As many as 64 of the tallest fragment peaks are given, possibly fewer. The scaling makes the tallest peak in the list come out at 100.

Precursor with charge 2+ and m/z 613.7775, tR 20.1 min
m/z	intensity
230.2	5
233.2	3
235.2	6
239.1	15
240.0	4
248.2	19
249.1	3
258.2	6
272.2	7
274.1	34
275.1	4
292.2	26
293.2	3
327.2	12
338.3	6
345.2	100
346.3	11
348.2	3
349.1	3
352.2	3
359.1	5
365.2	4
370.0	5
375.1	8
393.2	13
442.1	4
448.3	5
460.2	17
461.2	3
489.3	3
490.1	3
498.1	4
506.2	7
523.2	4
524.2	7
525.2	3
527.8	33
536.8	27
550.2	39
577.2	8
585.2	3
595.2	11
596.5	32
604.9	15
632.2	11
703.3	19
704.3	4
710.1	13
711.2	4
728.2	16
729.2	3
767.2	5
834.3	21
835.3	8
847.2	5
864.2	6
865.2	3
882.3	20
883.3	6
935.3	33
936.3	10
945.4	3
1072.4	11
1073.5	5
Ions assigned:
| m/z | ion |
|---|---|
| 248.2 | y2 |
| 345.2 | y3 |
| 460.2 | y4 |
| 632.2 | y6 |
| 703.3 | y7 |
| 352.2 | y7^2+ |
| 834.3 | y8 |
| 935.3 | y9 |
| 1072.4 | y10 |
| 536.8 | y10^2+ |
| 292.2 | b3 |
| 393.2 | b4 |
| 524.2 | b5 |
| 595.2 | b6 |
| 767.2 | b8 |
| 882.3 | b9 |
| 230.2 | y2-H2O |
| 327.2 | y3-H2O |
| 527.8 | y10-H2O^2+ |
| 274.1 | b3-H2O |
| 375.1 | b4-H2O |
| 506.2 | b5-H2O |
| 577.2 | b6-H2O |
| 864.2 | b9-H2O |
| 365.2 | a4 |
| 604.9 | prec-H2O^2+ |
| 461.2 | y4 isotope |
| 525.2 | b5 isotope |
| 704.3 | y7 isotope |
| 835.3 | y8 isotope |
| 865.2 | b9-H2O isotope |
| 883.3 | b9 isotope |
| 936.3 | y9 isotope |
| 1073.5 | y10 isotope |
Suggested sequence: GPHTMAGDDPTK
Estimated confidence: very strong
Modifications: none
Molecular formula: C50H79N15O19S
Error: +0.6 ppm
Cleavages seen: 8 of 11
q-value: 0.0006
From protein: Pyruvate dehydrogenase E1 component subunit alpha (pdhA, P21881)
Position in protein: 272-283
Measured neutral mass: 1225.540 Da
Cleavage: one end was not made by the enzyme
Order taken from the database: G1-P2, G7-D8, T11-K12

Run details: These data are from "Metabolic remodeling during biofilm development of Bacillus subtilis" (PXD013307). Sample species: Bacillus subtilis subsp. subtilis NCIB 3610 = ATCC 6051 = DSM 10. Sample details: strain: NCIB 3610; material: pellicle biofilm cells; time: 28 h. The protease here was trypsin. Dissociation method: HCD. MS2 resolution: low (0.5 m/z tolerance).